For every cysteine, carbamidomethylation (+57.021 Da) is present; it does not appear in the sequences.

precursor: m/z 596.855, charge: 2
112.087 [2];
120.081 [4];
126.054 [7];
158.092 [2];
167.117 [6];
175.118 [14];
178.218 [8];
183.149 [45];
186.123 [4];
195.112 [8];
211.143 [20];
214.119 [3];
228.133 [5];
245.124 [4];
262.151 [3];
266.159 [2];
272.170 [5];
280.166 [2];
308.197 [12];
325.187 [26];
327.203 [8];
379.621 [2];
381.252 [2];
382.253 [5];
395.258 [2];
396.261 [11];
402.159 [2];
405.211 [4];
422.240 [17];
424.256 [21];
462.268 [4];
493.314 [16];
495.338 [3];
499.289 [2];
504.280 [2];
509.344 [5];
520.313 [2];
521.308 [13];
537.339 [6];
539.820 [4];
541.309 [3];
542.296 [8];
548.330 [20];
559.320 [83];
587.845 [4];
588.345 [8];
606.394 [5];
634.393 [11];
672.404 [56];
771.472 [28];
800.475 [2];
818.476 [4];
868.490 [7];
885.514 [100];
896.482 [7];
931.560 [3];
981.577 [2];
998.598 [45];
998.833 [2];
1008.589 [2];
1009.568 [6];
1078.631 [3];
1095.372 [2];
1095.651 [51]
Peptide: PPINVLPSLSR
Certainty: firm
Close rivals: nothing close
Modified residues: none
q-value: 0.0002
Observed mass: 1191.695 Da
Marked peaks: 885.51 is y8 | 559.32 is y5 | 672.40 is y6 | 1095.65 is y10 | 998.60 is y9 | 183.15 is int(PI-CO) | 771.47 is y7 | 325.19 is int(PIN) | 424.26 is int(PINV) | 211.14 is int(PI) | 548.33 is y10^2 | 422.24 is b4 | 493.31 is a5 | 175.12 is y1 | 521.31 is b5 | 308.20 is b3 | 634.39 is b6 | 542.30 is y5-NH3 | 588.35 is parent-NH3^2 | 195.11 is b2 | 327.20 is int(INV) | 868.49 is y8-NH3 | 537.34 is int(PINVL) | 167.12 is a2 | 606.39 is a6 | 228.13 is int(IN) | 539.82 is y10-NH3^2 | 245.12 is y2-NH3 | 818.48 is b8 | 405.21 is b4-NH3 | 587.85 is parent-H2O^2 | 186.12 is int(NV-CO) | 462.27 is y4 | 541.31 is y5-H2O | 214.12 is int(NV) | 931.56 is b9 | 262.15 is y2 | 1078.63 is y10-NH3 | 158.09 is y1-NH3 | 981.58 is y9-NH3 | 504.28 is b5-NH3 | 280.17 is y5^2 | 112.09 is R-NH3 immonium

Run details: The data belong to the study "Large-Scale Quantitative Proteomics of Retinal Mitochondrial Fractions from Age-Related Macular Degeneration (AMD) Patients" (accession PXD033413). The material is from Homo sapiens. The peptides come from proteins digested with trypsin. The measurements were made on Orbitrap Fusion Lumos.